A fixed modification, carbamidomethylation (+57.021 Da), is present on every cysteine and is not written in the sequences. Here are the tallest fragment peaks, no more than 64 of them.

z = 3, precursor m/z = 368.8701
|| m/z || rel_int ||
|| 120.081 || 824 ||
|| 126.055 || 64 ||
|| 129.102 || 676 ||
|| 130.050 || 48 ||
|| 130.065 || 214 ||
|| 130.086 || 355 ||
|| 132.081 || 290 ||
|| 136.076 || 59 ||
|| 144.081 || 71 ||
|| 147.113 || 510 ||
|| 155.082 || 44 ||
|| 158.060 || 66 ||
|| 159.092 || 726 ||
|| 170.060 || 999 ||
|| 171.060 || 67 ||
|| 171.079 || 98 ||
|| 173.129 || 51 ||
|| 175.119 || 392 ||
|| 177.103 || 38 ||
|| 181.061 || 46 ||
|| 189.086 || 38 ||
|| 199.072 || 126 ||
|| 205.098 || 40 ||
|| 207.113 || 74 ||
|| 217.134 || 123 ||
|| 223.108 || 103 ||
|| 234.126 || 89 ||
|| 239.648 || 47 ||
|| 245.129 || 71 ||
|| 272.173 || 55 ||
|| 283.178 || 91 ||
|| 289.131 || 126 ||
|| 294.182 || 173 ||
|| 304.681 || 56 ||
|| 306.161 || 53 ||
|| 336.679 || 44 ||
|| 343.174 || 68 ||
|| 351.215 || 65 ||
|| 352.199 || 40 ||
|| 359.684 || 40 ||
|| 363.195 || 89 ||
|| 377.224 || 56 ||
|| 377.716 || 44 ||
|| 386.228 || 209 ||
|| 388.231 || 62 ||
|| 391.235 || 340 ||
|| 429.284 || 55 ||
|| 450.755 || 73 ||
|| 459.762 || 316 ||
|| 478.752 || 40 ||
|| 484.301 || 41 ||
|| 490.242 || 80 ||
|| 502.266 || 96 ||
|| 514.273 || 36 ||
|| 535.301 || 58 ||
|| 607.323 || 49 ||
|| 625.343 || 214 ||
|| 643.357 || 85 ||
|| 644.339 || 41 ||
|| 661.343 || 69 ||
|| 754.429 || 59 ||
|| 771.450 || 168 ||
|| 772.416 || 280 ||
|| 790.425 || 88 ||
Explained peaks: 147.113: y(1), 429.284: y(4), 771.450: y(7), 386.228: y(7)²⁺, 459.762: y(8)²⁺, 129.102: y(1)-H2O, 130.086: y(1)-NH3, 754.429: y(7)-NH3, 377.224: y(7)-H2O²⁺, 377.716: y(7)-NH3²⁺, 450.755: y(8)-H2O²⁺, 306.161: a(2), 363.195: precursor-NH3³⁺, 283.178: internal PGK, 343.174: internal GER, 490.242: internal FGER, 120.081: F immonium, 159.092: W immonium
Putative peptide: WFGERPGKK
Probability: 0.99
Not ruled out: none
Modifications: none
Explained intensity: 45%
Organism: Bombyx mori
Neutral mass: 1103.588 Da
Residues whose order the peaks leave open: G3-R5, P6-K8

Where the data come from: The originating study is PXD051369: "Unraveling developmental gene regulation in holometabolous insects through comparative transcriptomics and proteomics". Species: Bombyx mori. Experimental condition: material: whole animal; time: pupa, day 3 post-pupation; stage: pupa. Protease used: trypsin. Instrument: Orbitrap Exploris 480 (fragmentation by HCD).